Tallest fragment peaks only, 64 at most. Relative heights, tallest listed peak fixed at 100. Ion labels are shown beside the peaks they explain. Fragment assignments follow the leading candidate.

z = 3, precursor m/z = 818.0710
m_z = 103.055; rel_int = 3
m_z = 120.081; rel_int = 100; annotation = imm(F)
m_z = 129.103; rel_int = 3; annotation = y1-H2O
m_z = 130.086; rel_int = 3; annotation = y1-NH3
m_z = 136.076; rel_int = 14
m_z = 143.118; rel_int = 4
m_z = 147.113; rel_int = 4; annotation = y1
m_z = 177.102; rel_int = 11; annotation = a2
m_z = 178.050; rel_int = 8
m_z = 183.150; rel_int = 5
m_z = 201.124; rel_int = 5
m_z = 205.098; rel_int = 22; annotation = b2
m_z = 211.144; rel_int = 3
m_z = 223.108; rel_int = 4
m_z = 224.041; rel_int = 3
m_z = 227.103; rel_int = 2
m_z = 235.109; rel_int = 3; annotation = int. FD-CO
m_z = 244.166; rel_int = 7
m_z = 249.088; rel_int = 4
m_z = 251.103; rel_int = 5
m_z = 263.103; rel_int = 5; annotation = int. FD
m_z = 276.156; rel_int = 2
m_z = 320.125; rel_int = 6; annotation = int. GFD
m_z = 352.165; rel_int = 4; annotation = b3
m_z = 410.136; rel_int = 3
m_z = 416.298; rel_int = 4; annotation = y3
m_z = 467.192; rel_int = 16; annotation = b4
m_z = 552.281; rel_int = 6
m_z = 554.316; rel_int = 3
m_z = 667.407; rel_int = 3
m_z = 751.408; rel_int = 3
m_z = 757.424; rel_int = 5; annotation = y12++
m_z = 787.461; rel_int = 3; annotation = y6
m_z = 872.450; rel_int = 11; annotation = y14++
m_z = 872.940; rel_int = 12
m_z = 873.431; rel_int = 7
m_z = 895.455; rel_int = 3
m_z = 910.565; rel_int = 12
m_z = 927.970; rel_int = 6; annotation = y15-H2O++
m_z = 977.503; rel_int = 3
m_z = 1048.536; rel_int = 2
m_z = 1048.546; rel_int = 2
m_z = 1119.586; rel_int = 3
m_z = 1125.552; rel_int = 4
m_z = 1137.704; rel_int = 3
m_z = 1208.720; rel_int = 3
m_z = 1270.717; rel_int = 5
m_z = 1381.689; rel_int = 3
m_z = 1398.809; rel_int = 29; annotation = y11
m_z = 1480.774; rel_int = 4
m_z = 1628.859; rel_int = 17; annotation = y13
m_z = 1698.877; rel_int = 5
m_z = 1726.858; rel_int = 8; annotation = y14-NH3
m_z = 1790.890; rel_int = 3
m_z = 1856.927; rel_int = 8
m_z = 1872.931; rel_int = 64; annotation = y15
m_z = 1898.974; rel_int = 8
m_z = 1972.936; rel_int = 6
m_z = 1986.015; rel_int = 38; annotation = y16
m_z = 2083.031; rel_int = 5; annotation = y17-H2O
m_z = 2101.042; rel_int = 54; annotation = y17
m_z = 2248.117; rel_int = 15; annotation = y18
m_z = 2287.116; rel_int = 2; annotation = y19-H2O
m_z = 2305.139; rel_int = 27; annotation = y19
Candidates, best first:
- FGFDIEDDDIRNEVLEELRK (prob. 0.99)
Theoretical neutral mass: 2451.1918 Da
Mass error: -0.2 ppm
Matched intensity: 72%
Bonds covered: 12 of 19
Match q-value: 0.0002
Protein's organism: Bacillus subtilis
Observed mass: 2451.191 Da

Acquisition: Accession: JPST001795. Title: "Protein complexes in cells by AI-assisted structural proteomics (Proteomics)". Source organism: Bacillus subtilis subsp. subtilis str. 168. Sample conditions: strain: 168. Protease for the digest: trypsin. The instrument used was Q Exactive.